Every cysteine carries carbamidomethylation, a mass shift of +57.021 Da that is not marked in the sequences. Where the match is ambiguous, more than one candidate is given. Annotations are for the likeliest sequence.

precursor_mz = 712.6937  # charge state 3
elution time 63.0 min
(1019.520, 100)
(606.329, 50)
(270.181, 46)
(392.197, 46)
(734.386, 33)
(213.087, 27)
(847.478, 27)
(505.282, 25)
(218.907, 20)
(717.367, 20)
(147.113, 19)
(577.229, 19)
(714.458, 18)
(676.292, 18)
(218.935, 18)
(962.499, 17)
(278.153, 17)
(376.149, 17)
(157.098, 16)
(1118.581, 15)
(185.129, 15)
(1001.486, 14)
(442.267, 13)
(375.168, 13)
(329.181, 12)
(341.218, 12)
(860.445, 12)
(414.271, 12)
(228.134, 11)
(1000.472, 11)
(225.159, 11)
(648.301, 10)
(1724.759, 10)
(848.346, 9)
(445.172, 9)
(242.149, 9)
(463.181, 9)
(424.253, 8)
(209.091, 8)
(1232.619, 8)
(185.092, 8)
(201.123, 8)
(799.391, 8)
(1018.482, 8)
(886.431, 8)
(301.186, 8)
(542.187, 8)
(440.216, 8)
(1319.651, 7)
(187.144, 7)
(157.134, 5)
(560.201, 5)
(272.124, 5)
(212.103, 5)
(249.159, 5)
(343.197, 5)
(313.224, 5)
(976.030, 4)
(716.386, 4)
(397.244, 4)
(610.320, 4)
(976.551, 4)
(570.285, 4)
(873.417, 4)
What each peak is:
- y1 +K, 147.113
- y2 +M, 278.153
- y3 +N, 392.197
- y4 +L, 505.282
- y5 +T, 606.329
- y6 +Q, 734.386
- y7 +L, 847.478
- y8 +D, 962.499
- y9 +G, 1019.520
- y10 +V, 1118.581
- y11 +N, 1232.619
- y12 +S, 1319.651
- y14++ +DY, 799.391
- b2 +GV, 157.098
- b3 +L, 270.181
- b4 +A, 341.218
- b5 +T, 442.267
- b10, 1018.482
- y3-NH3, 375.168
- y6-H2O, 716.386
- y6-NH3, 717.367
- b5-H2O, 424.253
- b9-H2O, 886.431
- b10-H2O, 1000.472
- a4, 313.224
- a5, 414.271
- int(LA-CO), 157.134
- int(PD-CO), 185.092
- int(LA), 185.129
- int(PD), 213.087
- int(LN), 228.134
- int(LQ), 242.149
- int(VGD), 272.124
- int(TLN), 329.181
- int(LQT), 343.197
- int(PDY), 376.149
- int(PDYS), 463.181
- int(PDYSN), 577.229
- int(PDYSNV), 676.292
First choice: GVLATPDYSNVGDLQTLNMK
Est. probability: 0.99
Formula: C92H150N24O32S | Calculated mass: 2135.0569 Da | Mass error: +1.1 ppm | Explained intensity: 76% | Backbone bonds with an ion: 17 of 19 | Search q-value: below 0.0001 | Neutral mass: 2135.059 Da

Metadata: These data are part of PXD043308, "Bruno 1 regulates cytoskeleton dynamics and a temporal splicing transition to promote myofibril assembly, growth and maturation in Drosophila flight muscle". The sample was sourced from Drosophila melanogaster. Sample conditions: material: flight muscle. Digested with trypsin. The peptide ions were fragmented by HCD; the mass spectrometer was Q Exactive HF.